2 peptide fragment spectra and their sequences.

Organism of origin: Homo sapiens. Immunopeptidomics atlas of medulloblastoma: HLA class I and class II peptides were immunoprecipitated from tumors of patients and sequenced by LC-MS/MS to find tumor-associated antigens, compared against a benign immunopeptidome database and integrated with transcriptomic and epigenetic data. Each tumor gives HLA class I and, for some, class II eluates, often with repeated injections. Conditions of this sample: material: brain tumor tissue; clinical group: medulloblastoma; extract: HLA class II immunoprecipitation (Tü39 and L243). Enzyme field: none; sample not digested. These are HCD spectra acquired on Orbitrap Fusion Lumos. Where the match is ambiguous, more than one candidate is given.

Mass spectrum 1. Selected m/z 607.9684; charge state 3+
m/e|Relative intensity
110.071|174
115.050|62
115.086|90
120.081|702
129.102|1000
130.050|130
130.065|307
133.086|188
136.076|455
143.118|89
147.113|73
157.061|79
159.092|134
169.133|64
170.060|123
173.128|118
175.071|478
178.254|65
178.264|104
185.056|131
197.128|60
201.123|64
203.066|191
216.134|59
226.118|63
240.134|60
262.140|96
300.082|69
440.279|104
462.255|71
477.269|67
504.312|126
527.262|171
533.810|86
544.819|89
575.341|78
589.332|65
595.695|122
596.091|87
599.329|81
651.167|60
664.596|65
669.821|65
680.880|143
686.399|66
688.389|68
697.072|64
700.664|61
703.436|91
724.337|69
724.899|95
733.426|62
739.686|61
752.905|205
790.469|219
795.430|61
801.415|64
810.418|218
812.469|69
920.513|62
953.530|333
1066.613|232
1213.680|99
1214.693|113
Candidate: DSDGSFFLYSKLTVDK
ID confidence: secure
Mods: none
Measured neutral mass: 1820.883 Da
Fragment ions: 147.11: y1; 262.14: y2; 462.26: y4; 575.34: y5; 703.44: y6; 790.47: y7; 953.53: y8; 477.27: y8++; 1066.61: y9; 533.81: y9++; 1213.68: y10; 680.88: y11++; 752.91: y13++; 810.42: y14++; 203.07: b2; 129.10: y1-H2O; 801.42: y14-H2O++; 185.06: b2-H2O; 300.08: b3-H2O; 175.07: a2; 173.13: int(TV-CO); 201.12: int(TV); 216.13: int(SK); 120.08: immonium F; 136.08: immonium Y; 1214.69: y10 13C

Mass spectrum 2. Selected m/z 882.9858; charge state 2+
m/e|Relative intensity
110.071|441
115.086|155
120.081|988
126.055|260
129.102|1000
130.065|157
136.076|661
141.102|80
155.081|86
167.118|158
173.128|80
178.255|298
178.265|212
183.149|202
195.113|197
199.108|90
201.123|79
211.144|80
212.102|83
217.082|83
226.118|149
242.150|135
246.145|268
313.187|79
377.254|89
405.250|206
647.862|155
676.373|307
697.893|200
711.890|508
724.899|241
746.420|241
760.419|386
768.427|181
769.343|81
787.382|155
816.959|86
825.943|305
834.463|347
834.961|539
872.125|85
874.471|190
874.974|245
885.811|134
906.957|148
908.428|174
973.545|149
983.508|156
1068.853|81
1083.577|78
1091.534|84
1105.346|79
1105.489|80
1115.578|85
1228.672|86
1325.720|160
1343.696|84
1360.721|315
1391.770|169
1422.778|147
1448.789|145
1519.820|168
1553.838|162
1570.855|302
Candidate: PPPLPTRVDFSLAGALN
ID confidence: secure
Mods: none
Source protein: Glial fibrillary acidic protein (GFAP, P14136)
Measured neutral mass: 1763.957 Da
Fragment ions: 246.15: y2; 1360.72: y13; 1570.86: y15; 834.46: y16++; 195.11: b2; 405.25: b4; 973.55: b9; 1391.77: b13; 1448.79: b14; 724.90: b14++; 1519.82: b15; 760.42: b15++; 816.96: b16++; 1343.70: y13-NH3; 1553.84: y15-NH3; 825.94: y16-NH3++; 167.12: a2; 377.25: a4; 874.47: p-NH3++; 242.15: int(LAG); 313.19: int(LAGA); 120.08: immonium F; 834.96: y16++ 13C; 874.97: p-NH3++ 13C